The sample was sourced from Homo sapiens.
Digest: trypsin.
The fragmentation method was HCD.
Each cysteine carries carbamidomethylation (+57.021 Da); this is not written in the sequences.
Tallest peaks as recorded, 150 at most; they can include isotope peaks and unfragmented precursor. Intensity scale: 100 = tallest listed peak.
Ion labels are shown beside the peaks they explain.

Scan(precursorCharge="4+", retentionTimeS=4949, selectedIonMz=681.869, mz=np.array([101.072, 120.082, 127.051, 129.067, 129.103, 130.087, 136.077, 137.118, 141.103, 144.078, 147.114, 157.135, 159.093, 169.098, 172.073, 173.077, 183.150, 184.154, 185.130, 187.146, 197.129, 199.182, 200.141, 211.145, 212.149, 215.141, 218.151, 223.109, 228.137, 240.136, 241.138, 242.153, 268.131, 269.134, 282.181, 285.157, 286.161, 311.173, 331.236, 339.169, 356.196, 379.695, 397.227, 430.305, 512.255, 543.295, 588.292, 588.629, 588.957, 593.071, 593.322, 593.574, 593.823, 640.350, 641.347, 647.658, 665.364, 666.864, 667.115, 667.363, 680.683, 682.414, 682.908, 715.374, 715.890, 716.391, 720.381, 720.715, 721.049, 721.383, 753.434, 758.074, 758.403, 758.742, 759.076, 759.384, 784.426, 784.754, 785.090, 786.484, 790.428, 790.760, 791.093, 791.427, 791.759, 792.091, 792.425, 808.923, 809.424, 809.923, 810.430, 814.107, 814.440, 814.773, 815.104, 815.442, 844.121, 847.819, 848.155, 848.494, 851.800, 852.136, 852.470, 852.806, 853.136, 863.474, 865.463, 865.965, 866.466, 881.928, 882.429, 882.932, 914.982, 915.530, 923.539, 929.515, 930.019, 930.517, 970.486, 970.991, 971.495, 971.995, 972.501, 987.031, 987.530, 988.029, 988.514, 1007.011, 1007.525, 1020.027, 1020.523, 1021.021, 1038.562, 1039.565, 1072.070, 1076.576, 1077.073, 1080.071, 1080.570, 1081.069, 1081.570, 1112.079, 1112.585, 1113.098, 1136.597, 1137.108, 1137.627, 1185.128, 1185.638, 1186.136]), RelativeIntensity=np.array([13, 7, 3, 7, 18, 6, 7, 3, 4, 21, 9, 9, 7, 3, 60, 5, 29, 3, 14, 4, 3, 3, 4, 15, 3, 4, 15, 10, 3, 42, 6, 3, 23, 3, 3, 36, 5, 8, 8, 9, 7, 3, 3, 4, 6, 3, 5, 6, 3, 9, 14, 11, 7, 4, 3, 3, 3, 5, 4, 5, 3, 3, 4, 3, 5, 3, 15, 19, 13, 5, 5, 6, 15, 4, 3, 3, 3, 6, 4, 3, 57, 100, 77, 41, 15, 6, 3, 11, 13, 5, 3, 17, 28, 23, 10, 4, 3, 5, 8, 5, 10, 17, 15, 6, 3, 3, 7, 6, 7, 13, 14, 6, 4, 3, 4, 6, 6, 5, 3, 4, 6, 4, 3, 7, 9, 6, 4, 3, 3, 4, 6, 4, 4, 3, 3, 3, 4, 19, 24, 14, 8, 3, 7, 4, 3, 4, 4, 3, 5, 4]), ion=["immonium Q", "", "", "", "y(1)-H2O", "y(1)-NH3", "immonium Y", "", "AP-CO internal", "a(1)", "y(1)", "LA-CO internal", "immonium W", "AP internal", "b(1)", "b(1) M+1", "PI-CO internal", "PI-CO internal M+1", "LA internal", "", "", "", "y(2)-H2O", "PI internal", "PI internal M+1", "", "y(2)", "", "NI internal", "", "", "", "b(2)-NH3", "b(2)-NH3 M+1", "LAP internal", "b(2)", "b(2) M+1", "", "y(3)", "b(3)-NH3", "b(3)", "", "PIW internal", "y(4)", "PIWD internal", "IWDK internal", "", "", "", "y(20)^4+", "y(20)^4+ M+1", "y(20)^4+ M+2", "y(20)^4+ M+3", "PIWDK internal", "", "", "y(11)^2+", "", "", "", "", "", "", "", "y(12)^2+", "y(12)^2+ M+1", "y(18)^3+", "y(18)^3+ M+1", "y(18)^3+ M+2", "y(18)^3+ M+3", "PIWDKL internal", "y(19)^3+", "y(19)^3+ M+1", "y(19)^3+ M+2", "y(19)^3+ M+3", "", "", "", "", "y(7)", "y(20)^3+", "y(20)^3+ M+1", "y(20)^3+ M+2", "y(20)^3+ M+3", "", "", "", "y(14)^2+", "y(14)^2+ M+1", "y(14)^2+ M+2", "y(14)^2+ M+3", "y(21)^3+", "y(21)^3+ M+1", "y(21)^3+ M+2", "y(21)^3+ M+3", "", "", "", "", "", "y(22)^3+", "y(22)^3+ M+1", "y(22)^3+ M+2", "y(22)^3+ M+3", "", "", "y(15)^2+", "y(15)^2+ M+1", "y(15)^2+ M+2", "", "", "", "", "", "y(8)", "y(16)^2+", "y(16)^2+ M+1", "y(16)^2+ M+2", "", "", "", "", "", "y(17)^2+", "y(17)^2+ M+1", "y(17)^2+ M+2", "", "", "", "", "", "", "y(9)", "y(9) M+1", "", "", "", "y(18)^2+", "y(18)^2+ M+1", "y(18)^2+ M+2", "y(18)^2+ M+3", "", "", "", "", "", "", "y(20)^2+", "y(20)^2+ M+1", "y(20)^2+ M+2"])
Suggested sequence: [Carbamyl]-QLAPIWDKLGETYKDHENIVIAK, confident, 99%
Modified residues: carbamylation on the N-terminus | Molecular formula: C124H194N32O37 | Theoretical neutral mass: 2723.4283 Da | Protein: Protein disulfide-isomerase (P4HB, P07237) | Location: 402-424 | Neutral mass: 2723.447 Da | Residues the ladder does not order: G10-E11, Y13-K14, E17-I19